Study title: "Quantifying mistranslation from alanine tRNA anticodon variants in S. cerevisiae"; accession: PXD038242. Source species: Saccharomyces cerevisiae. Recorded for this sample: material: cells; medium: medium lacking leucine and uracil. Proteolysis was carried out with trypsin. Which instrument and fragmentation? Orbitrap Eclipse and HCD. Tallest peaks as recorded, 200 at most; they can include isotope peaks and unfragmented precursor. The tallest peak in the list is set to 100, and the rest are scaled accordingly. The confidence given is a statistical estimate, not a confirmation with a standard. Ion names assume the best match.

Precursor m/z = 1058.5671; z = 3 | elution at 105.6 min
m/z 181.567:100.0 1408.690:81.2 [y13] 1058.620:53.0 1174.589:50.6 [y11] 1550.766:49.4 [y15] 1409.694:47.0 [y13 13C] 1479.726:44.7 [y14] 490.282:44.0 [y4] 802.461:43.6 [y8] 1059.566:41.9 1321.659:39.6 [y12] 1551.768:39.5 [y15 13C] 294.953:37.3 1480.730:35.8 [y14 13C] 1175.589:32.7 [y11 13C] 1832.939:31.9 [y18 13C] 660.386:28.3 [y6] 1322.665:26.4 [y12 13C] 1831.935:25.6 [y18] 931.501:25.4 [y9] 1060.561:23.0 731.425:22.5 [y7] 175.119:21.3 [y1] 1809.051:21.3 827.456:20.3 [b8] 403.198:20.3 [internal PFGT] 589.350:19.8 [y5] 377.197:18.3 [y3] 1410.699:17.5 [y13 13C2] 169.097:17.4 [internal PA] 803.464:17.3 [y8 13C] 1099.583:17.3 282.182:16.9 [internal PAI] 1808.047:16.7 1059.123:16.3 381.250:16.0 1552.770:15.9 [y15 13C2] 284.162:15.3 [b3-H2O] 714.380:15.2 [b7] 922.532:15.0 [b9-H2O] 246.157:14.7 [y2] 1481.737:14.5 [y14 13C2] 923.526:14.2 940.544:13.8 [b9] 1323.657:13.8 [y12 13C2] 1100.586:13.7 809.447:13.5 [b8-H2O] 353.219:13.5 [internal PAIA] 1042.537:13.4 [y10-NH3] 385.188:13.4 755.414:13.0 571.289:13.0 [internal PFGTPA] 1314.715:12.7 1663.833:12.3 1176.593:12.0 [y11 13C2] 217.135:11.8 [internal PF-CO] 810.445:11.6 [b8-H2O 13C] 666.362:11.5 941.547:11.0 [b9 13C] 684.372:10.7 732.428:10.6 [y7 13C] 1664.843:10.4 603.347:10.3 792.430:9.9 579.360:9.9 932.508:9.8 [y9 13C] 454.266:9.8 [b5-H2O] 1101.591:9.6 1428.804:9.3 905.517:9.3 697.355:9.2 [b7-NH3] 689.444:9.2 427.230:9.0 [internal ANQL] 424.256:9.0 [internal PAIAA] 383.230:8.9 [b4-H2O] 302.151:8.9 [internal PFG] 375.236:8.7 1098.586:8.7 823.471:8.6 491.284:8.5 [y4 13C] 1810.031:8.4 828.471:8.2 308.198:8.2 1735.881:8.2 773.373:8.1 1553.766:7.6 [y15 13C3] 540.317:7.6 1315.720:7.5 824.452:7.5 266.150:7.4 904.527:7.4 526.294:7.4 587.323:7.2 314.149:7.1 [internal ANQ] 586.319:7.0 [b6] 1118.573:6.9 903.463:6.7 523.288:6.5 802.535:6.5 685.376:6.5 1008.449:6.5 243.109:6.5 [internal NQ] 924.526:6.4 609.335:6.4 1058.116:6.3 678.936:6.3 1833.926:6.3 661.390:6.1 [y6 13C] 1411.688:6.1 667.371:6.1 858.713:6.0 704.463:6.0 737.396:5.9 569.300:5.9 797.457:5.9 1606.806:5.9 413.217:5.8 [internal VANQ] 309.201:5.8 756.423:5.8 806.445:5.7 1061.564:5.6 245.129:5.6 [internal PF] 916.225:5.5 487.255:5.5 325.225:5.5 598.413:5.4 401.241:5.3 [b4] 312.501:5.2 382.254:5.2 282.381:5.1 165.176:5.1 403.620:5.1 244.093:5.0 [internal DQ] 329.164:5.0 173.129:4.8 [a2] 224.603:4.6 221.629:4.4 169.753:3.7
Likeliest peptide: VTTVANQLLPFGTPAIAASFDQEAAAVLMAR [secure, 99%]
Modified residues: none; Calculated monoisotopic mass: 3172.6591 Da; Mass error: +6.4 ppm; Share of listed intensity explained: 59%; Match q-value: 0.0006; Protein's organism: Saccharomyces cerevisiae; Observed mass: 3172.679 Da; Order taken from the database: V1-V4, A5-N6, P10-T13, P14-I16, D21-Q22